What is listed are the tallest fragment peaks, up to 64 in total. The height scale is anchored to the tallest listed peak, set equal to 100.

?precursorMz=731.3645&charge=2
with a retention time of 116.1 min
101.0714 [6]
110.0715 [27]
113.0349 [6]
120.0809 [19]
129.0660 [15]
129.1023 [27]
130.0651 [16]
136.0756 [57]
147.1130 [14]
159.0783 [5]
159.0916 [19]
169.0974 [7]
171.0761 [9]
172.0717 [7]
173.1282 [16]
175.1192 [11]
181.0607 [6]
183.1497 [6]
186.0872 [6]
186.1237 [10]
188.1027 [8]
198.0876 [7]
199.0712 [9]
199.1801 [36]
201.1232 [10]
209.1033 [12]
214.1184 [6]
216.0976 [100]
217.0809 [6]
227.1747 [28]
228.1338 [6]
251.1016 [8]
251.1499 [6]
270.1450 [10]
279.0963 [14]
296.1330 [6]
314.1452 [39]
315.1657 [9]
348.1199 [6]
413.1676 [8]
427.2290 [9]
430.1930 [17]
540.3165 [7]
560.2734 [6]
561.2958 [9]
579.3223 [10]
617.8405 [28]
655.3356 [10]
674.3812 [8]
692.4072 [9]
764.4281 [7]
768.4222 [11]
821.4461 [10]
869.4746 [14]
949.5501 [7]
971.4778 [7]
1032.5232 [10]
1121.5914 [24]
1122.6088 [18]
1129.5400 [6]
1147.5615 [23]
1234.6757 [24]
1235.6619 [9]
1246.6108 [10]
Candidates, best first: {"TNVDYTIDLLHAS": "99%"}
Chemical formula: C64H100N16O23
Theoretical neutral mass: 1460.7147 Da
Precursor mass error: -0.2 ppm
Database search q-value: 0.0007
Cleavage: one end was not made by the enzyme
Peak annotations:
b2 216.10
immonium Y 136.08
y3 314.15
internal LL-CO 199.18
internal LL 227.17
immonium H 110.07
y10 1147.56
b4 430.19
y8 869.47
internal DY 279.10
internal HA 209.10
y7 768.42
internal NV-CO 186.12
y9 1032.52
y6 655.34
b2-NH3 199.07
b3 315.17
y4 427.23
internal DY-CO 251.10
a2 188.10
b4-NH3 413.17
b2-H2O 198.09
y5 540.32
internal LH 251.15
internal NV 214.12
y10-H2O 1129.54
y3-H2O 296.13
y2-H2O 159.08

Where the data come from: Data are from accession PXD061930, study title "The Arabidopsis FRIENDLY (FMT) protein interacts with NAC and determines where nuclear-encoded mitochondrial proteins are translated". Sample: Arabidopsis thaliana. The study asks which proteins are near the Arabidopsis FRIENDLY (FMT) protein during translation, using TurboID proximity labelling. Seedlings expressing Turbo-FMT or the Turbo-YFP control were labelled with biotin, with or without prior cycloheximide to block translation. Biotinylated proteins were purified and identified by LC-MS/MS. Digestion was done with trypsin. The experiment used Q Exactive Plus as its mass spectrometer.